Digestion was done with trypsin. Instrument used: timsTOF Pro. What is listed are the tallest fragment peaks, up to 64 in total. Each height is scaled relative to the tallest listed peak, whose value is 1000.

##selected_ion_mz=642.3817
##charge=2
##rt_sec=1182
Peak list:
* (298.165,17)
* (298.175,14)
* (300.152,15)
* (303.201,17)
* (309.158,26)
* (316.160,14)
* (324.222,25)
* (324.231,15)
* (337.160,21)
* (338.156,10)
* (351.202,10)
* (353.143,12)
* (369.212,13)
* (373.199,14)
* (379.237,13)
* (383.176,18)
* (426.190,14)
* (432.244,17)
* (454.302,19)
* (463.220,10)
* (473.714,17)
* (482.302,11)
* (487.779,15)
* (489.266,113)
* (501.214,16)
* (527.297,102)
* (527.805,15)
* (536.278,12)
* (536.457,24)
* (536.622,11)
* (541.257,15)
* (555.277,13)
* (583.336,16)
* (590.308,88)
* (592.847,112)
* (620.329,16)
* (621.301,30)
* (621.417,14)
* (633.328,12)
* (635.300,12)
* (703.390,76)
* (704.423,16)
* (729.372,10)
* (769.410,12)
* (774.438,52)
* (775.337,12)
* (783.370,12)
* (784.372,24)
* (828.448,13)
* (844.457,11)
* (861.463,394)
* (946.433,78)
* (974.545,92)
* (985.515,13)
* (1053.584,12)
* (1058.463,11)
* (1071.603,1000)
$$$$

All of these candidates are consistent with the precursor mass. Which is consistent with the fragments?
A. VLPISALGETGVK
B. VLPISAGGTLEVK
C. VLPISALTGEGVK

The answer is C, VLPISALTGEGVK. Count of matched b and y ions: 9 for A, 7 for B and 11 for C.

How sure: 0.99
Ions assigned: 1071.603 [y(11)], 861.463 [y(9)], 489.266 [y(5)], 592.847 [y(12)²⁺], 527.297 [y(11)-H2O²⁺], 974.545 [y(10)], 590.308 [y(6)], 703.390 [y(7)], 774.438 [y(8)], 303.201 [y(3)], 432.244 [y(4)], 487.779 [y(10)²⁺], 298.175 [internal PIS], 369.212 [internal PISA], 1053.584 [y(11)-H2O]